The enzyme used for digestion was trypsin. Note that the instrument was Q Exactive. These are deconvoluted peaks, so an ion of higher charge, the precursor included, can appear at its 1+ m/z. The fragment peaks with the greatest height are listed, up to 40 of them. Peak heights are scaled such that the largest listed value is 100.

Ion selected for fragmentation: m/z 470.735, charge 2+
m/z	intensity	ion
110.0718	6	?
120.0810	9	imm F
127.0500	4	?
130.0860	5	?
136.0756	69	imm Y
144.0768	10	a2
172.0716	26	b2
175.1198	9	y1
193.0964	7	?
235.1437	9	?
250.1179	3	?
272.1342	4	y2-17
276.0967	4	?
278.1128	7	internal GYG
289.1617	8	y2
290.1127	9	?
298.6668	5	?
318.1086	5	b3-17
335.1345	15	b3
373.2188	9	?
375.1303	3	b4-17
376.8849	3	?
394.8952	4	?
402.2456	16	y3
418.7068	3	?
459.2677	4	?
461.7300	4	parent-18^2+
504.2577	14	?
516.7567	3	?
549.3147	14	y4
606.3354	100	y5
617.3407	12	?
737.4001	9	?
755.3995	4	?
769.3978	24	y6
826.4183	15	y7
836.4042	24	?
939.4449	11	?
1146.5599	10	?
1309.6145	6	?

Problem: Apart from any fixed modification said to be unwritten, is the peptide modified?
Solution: Negative.

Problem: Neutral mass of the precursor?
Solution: The m/z less the proton mass (1.00728), all multiplied by 2, is 939.455 Da.

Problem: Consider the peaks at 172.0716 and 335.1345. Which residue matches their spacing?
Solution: It works out to 163.0629, which fits tyrosine (Y) (residue mass 163.0633).

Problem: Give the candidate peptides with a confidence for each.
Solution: NGYGFINR - secure, 99%

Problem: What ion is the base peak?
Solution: Ion: y5. m/z: 606.3354. Corresponds to the last 5 residues (GFINR), charge 1+.